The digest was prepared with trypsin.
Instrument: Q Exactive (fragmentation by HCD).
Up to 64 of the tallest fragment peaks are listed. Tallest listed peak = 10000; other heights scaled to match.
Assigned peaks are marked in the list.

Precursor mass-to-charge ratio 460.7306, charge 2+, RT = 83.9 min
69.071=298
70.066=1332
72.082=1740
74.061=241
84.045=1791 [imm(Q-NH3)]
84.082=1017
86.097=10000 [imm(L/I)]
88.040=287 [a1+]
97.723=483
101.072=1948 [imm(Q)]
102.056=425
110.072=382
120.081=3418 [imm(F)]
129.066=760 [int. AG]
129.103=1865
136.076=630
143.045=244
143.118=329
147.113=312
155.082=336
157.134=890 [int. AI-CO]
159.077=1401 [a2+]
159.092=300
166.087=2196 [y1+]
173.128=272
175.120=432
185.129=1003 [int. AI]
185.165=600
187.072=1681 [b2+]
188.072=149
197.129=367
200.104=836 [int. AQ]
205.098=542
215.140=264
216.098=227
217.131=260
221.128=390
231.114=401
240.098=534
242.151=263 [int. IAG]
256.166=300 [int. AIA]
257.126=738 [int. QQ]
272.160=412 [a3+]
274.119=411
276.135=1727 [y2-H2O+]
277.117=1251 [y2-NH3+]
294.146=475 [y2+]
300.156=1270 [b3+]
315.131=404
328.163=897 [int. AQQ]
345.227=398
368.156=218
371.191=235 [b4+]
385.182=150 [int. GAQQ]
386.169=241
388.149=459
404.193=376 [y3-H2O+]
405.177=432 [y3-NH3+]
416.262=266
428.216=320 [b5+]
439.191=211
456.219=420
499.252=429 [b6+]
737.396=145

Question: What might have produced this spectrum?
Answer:
#1 DAIAGAQQF	99%

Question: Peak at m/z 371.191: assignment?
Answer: The peak at m/z 371.191 is b4+: the first 4 residues (DAIA), charge 1+.